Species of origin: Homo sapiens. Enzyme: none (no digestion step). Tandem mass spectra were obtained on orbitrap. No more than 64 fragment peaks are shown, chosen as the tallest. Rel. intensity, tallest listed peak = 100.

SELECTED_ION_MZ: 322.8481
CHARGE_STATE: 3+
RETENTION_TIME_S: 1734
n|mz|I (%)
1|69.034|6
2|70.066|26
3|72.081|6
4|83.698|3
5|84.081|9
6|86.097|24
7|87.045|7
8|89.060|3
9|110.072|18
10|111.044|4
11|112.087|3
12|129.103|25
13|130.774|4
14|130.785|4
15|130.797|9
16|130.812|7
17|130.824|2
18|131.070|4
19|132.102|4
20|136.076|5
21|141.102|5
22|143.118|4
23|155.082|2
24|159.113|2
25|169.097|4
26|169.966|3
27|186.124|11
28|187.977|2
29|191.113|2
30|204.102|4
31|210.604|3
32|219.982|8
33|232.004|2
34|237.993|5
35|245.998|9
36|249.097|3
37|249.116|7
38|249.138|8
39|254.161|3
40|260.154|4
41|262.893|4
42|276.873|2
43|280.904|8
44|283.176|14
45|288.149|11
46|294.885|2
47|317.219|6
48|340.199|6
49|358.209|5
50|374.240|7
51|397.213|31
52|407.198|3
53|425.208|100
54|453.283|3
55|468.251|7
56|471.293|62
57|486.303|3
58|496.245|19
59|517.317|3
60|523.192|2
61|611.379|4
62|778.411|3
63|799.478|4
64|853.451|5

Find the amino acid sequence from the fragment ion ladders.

Precursor (3+) at m/z 322.8481: neutral mass 965.522 Da.

Stepping through the y ions from the C-terminus, beginning from water plus a proton (19.018):
y1 132.102: +113.084 = L/I
y3 317.219: +185.117 = tentatively G + K, order unknown
y4 374.240: +57.021 = G
y5 471.293: +97.053 = P
From the final y ion to the whole peptide (MH+): 495.24 = residues not identified by this step

Take a proton (1.007) as the start and read the b series from the N-terminus:
b2 288.149: +287.142 = tentatively M + R, or T + W, order unknown
b3 425.208: +137.059 = H
b4 496.245: +71.037 = A
b? 778.411: +282.166 = residues not identified by this step
Last b -> MH+ - H2O (whole peptide): 170.11 = tentatively A + V, or G + L/I, order unknown

The complement of y 317.219 lies 128.09 from b 778.411: K
The complement of y 132.102 lies 57.02 from b 778.411: G

Reading, N- to C-terminus: (287.142 Da)HAPGKGL (unresolved stretches are given as masses). I and L are not distinguished.

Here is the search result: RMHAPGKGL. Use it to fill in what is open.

RM weighs 287.142, for the gap of 287.142.
Its calculated mass is 965.523 Da, and the precursor gives 965.522.

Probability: 0.99
Annotated peaks:
132.10 → y1
317.22 → y3
159.11 → y3++
374.24 → y4
471.29 → y5
340.20 → y7++
288.15 → b2
425.21 → b3
496.25 → b4
778.41 → b7
407.20 → b3-H2O
204.10 → b3-H2O++
260.15 → a2
397.21 → a3
468.25 → a4
141.10 → AP-CO internal
155.08 → PG internal
169.10 → AP internal
186.12 → GK internal
283.18 → PGK internal
70.07 → immonium P
84.08 → immonium K-NH3
86.10 → immonium L/I
110.07 → immonium H
112.09 → immonium R-NH3